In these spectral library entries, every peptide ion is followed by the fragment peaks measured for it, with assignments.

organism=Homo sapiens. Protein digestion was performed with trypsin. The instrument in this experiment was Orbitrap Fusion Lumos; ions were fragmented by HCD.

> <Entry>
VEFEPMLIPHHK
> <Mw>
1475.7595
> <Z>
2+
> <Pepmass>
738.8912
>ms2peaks
mz 518.285 abund 100 y4+, mz 229.120 abund 83 b2+
mz 972.549 abund 68 y8+, mz 201.125 abund 36 a2+
mz 120.081 abund 34 imm. F, mz 284.173 abund 32 y2+
mz 277.119 abund 23 internal-EF, mz 376.188 abund 23 b3+
mz 486.778 abund 21 y8++, mz 249.124 abund 19 internal-EF-CO
mz 342.186 abund 17 internal-PML, mz 372.180 abund 14 internal-PHH
mz 235.120 abund 13 internal-PH, mz 744.455 abund 12 y6+
mz 631.370 abund 12 y5+, mz 266.162 abund 11 y2-H2O+
mz 500.275 abund 11 y4-H2O+, mz 421.232 abund 10 y3+
mz 1248.662 abund 9 y10+, mz 875.495 abund 9 y7+
mz 826.441 abund 7, mz 110.072 abund 7 imm. H
mz 455.271 abund 6 internal-PMLI, mz 259.109 abund 6 internal-EF-H2O
mz 1101.594 abund 6 y9+, mz 689.386 abund 6 internal-PMLIPH
mz 431.216 abund 5, mz 390.191 abund 5
mz 201.106 abund 5, mz 231.114 abund 5
mz 505.230 abund 5 b4+, mz 129.103 abund 5 y1-H2O+
mz 147.113 abund 5 y1+, mz 1083.580 abund 4 y9-H2O+
mz 427.277 abund 4, mz 477.236 abund 4 a4+
mz 453.216 abund 4, mz 153.103 abund 4
mz 954.529 abund 3, mz 227.104 abund 3 internal-EP
//
ID confidence: very high, 99%

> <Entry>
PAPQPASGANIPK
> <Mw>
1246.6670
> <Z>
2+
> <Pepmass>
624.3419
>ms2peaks
mz 854.476 abund 100 y9+, mz 226.120 abund 81 internal-PQ
mz 244.167 abund 35 y2+, mz 611.318 abund 34
mz 198.125 abund 25 internal-PQ-CO, mz 115.087 abund 21
mz 141.103 abund 20 a2+, mz 169.098 abund 19 b2+
mz 498.232 abund 15 internal-PASGAN, mz 540.296 abund 13 y11++
mz 427.740 abund 10 y9++, mz 394.211 abund 9 b4+
mz 686.386 abund 9 y7+, mz 1079.584 abund 9 y11+
mz 583.322 abund 8, mz 482.764 abund 7 y10-H2O++
mz 757.421 abund 7 y8+, mz 481.205 abund 7
mz 837.447 abund 6 y9-NH3+, mz 531.786 abund 6 y11-NH3++
mz 836.440 abund 5, mz 965.504 abund 5 y10-NH3+
mz 594.291 abund 5, mz 723.343 abund 4
mz 129.103 abund 4 y1-H2O+, mz 443.225 abund 3
mz 891.438 abund 3 b10+, mz 599.355 abund 3 y6+
mz 384.191 abund 3 internal-QPAS, mz 147.113 abund 3 y1+
mz 982.530 abund 3 y10+, mz 297.157 abund 3 internal-APQ
mz 283.177 abund 3, mz 575.821 abund 3 y12++
mz 226.152 abund 3, mz 209.095 abund 3
mz 1150.641 abund 2 y12+, mz 366.216 abund 2 a4+
mz 593.306 abund 2, mz 819.404 abund 2
//
ID confidence: very high, 99%

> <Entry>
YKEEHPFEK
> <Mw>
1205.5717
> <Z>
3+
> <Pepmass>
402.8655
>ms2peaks
mz 136.076 abund 100 imm. Y, mz 129.103 abund 71 y1-H2O+
mz 110.072 abund 28 imm. H, mz 520.279 abund 24 y4+
mz 147.114 abund 16 y1+, mz 130.087 abund 15 y1-NH3+
mz 260.643 abund 14 y4++, mz 423.226 abund 13 y3+
mz 120.081 abund 12 imm. F, mz 217.135 abund 11 internal-PF-CO
mz 258.146 abund 11 y2-H2O+, mz 245.130 abund 10 internal-PF
mz 524.249 abund 9 internal-KEEH, mz 276.157 abund 9 y2+
mz 378.140 abund 8 internal-EEH-H2O, mz 374.173 abund 8 internal-PFE
mz 396.154 abund 8 internal-EEH, mz 240.136 abund 8
mz 119.050 abund 6, mz 449.210 abund 6 y7-H2O++
mz 522.259 abund 6 y8++, mz 267.110 abund 5 internal-EH
mz 687.310 abund 5 b5+, mz 175.120 abund 5
mz 548.271 abund 4, mz 143.119 abund 4
mz 639.328 abund 4 y5-H2O+, mz 247.146 abund 4
mz 915.417 abund 4 y7+, mz 330.163 abund 3
mz 496.253 abund 3, mz 768.373 abund 3 y6-H2O+
mz 392.185 abund 3, mz 329.174 abund 3 y5++
mz 350.149 abund 3, mz 659.323 abund 3
mz 897.421 abund 3 y7-H2O+, mz 249.100 abund 3 internal-EH-H2O
mz 221.105 abund 3, mz 147.045 abund 3
//
ID confidence: very high, 99%